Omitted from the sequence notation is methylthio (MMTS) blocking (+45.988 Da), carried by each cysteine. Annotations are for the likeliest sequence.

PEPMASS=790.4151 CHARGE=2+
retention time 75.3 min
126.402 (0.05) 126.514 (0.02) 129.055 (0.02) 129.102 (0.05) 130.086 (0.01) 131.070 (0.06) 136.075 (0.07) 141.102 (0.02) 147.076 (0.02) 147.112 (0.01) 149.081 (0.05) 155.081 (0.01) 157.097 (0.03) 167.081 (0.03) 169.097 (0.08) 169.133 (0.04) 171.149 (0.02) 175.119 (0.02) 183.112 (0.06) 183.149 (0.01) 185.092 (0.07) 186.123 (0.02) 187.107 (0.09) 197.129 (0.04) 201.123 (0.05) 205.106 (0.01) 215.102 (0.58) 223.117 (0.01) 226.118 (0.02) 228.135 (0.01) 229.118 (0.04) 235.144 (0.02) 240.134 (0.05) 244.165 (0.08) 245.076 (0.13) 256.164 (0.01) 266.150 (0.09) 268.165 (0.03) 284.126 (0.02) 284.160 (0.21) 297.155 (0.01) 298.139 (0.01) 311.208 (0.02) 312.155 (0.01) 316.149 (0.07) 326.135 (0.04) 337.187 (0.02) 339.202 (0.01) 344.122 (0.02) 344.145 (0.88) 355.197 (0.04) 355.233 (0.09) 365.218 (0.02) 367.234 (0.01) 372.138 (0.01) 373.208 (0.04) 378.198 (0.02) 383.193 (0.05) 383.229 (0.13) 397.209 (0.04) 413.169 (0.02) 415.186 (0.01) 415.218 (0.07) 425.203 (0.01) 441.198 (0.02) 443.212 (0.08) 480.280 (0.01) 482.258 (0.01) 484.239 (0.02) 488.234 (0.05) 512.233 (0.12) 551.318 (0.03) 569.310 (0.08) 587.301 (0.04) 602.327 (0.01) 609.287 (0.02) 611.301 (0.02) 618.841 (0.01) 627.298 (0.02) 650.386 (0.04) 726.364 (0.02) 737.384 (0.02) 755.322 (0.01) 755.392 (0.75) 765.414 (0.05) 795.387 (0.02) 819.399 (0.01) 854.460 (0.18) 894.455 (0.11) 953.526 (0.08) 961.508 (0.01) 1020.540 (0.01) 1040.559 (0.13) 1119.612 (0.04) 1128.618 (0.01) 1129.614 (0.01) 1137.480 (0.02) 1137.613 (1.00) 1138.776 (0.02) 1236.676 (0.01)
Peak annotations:
147.112 y1+ +K
244.165 y2+ +P
373.208 y3+ +E
488.234 y4+ +D
587.301 y5+ +V
755.392 y7+ +PA
378.198 y7++
854.460 y8+ +V
953.526 y9+ +V
1040.559 y10+ +S
1137.613 y11+ +P
569.310 y11++
1236.676 y12+ +V
618.841 y12++
215.102 b2+ +VD
344.145 b3+ +E
443.212 b4+ +V
627.298 b6+ +PS
726.364 b7+ +V
129.102 y1-H2O+
130.086 y1-NH3+
355.197 y3-H2O+
737.384 y7-H2O+
326.135 b3-H2O+
425.203 b4-H2O+
609.287 b6-H2O+
187.107 a2+
316.149 a3+
415.218 a4+
141.102 internal-PA-CO
157.097 internal-PS-CO
167.081 internal-PS-H2O
169.097 internal-PA
169.133 internal-VP-CO
185.092 internal-PS
197.129 internal-VP
201.123 internal-EV-CO
229.118 internal-EV
245.076 internal-DE
266.150 internal-VPS-H2O
268.165 internal-VPA
284.160 internal-VPS
367.234 internal-VVPA
383.193 internal-PAVD
383.229 internal-VPSV
441.198 internal-DEVP
480.280 internal-PSVVP
512.233 internal-PAVDE
551.318 internal-PSVVPA
Proposed peptides:
* VDEVPSVVPAVDEPK | 99%
Modified residues: none
Elemental formula: C70H114N16O25
Matched intensity: 81%
Bonds covered: 12 of 14
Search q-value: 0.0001
Organism: Marchantia polymorpha
Measured neutral mass: 1578.816 Da

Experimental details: Source organism: Marchantia polymorpha. For digestion, trypsin was used. Instrument: Orbitrap Exploris 480 (fragmentation by HCD).